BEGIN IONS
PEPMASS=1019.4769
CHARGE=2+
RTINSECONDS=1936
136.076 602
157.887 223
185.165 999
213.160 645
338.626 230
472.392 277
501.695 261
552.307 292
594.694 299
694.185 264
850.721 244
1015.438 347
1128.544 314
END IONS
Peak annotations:
552.307 → y4
1015.438 → y8
1128.544 → y9 +L
213.160 → b2 +IV
185.165 → a2
136.076 → Y immonium
Proposed sequence: IVYGGGSFELTC[Carbamidomethyl]SDYLEK
Reliability: 60%
Close rivals: none of these, 40%

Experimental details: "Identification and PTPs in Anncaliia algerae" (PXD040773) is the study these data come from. The sample was taken from Anncaliia algerae. Recorded for this sample: material: purified polar tubes from germinated spores; extract: sequential extract: 2.5% SDS, then 2.5% SDS with 100 mM DTT. Peptides were produced with trypsin as the protease. The fragmentation method was HCD, and the measurements were made on Q Exactive HF.